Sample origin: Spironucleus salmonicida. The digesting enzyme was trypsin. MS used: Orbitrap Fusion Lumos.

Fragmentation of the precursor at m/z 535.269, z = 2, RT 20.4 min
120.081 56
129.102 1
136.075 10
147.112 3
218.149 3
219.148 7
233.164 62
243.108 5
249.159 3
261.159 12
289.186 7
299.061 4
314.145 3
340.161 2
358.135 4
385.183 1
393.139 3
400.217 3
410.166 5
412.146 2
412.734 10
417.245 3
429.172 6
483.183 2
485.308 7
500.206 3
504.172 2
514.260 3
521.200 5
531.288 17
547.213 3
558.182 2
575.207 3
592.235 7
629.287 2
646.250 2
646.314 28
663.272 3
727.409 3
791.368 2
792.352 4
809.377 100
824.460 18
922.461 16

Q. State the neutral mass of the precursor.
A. The neutral mass is 1068.523 Da, from (m/z − 1.00728) × 2.

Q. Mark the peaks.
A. 147.11 y1 +K, 218.15 y2 +A, 289.19 y3 +A, 417.25 y4 +Q, 531.29 y5 +N, 646.31 y6 +D, 809.38 y7 +Y, 922.46 y8 +L, 261.16 b2 +FL, 129.10 y1-H2O, 400.22 y4-NH3, 514.26 y5-NH3, 629.29 y6-NH3, 791.37 y7-H2O, 792.35 y7-NH3, 233.16 a2, 243.11 internal-NQ, 314.15 internal-NQA, 358.14 internal-DNQ, 385.18 internal-NQAA, 393.14 internal-YDN, 429.17 internal-DNQA, 521.20 internal-YDNQ, 120.08 imm F, 136.08 imm Y

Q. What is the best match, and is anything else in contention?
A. FLYDNQAAK
Estimated confidence: near certain
Other contenders: none

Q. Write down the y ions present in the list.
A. y1, y2, y3, y4, y5, y6, y7 and y8.

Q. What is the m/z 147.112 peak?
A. m/z 147.112 = y1; the last residue (K), charge 1+.